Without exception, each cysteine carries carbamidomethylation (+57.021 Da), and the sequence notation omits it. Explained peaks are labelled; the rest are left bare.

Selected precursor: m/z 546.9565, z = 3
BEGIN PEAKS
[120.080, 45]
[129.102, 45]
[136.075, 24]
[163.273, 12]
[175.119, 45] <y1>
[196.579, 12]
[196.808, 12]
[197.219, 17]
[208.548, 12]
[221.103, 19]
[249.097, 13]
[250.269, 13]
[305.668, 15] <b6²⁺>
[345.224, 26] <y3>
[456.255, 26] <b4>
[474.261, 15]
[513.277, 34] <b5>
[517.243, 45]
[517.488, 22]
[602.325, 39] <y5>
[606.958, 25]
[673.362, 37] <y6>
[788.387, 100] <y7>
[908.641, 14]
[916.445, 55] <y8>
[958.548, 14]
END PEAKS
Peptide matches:
1. NKNVGPLQDAQEAVR (confidence 99%)
Calculated mass: 1637.8485 Da | Intensity explained: 51% | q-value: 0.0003 | Protein match: Acetyl esterase/lipase (SAMN05444388_10722, A0A1M5QG71) | Order not shown by the fragments: N1-V4, Q11-E12, A13-V14

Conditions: Origin (species): Flavobacterium johnsoniae. Recorded for this sample: strain: CJ1827 (streptomycin-resistant derivative of ATCC 17061); material: cell lysate; medium: Casitone Yeast Extract (CYE); extract: anti-GFP co-immunoprecipitation after DSSO cross-linking. The enzyme used for digestion was trypsin. Instrument = Q Exactive Plus. Where isotope peaks gave a fragment's charge, it was converted to its singly charged m/z.